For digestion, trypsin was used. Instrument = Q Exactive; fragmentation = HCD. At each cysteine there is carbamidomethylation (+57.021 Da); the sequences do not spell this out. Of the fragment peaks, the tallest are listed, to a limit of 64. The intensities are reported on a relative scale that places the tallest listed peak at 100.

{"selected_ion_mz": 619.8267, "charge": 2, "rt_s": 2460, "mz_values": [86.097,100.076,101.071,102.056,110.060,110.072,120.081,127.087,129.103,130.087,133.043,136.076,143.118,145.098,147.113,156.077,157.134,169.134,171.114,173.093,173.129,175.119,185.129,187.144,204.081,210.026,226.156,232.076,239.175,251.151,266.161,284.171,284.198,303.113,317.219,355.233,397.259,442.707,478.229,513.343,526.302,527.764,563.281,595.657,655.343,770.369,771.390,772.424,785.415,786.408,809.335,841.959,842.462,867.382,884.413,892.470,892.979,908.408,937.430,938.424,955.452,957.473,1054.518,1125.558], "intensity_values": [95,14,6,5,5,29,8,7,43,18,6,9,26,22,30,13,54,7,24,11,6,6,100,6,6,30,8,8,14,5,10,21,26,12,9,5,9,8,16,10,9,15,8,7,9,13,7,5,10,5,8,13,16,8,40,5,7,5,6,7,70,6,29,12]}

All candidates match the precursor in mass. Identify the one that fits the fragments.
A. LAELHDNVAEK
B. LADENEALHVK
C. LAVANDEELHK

Option C.

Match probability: 0.99
Peak identities:
ion	m/z
y(1)	147.113
y(2)	284.171
y(3)	397.259
y(4)	526.302
y(5)	655.343
y(6)	770.369
y(7)	884.413
y(7)²⁺	442.707
y(8)	955.452
y(8)²⁺	478.229
y(9)	1054.518
y(9)²⁺	527.764
y(10)	1125.558
y(10)²⁺	563.281
b(2)	185.129
b(3)	284.198
b(4)	355.233
y(1)-H2O	129.103
y(1)-NH3	130.087
y(2)-H2O	266.161
y(7)-NH3	867.382
y(8)-NH3	938.424
a(2)	157.134
AV-CO internal	143.118
AV internal	171.114
LH internal	251.151
imm L/I	86.097
imm E	102.056
imm H	110.072